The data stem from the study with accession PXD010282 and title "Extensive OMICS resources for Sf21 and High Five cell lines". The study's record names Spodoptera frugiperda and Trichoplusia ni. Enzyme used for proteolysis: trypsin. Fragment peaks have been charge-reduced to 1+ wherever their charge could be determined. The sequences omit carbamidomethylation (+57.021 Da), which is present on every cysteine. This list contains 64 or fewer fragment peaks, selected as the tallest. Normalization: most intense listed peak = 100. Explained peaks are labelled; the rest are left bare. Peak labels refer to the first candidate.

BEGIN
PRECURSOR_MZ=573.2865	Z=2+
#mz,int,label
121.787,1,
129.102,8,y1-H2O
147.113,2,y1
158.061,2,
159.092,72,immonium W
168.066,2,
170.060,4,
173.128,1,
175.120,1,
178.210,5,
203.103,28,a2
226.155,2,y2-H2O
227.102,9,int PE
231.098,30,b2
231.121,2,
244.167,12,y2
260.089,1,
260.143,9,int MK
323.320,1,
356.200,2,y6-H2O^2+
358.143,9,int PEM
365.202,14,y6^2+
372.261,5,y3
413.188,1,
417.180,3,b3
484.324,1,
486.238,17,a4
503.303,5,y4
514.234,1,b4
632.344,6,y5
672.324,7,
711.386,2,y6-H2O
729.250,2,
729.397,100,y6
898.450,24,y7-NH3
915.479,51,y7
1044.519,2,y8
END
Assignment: TEWPEMKPK (99%)
Formula: C52H80N12O15S; Precursor mass error: -0.2 ppm; Protein: glutathione transferase (LOC113497263, A0A7E5VWQ0); Protein positions: 38-46; Species: Trichoplusia ni; Measured neutral mass: 1144.558 Da; Residues whose order the peaks leave open: none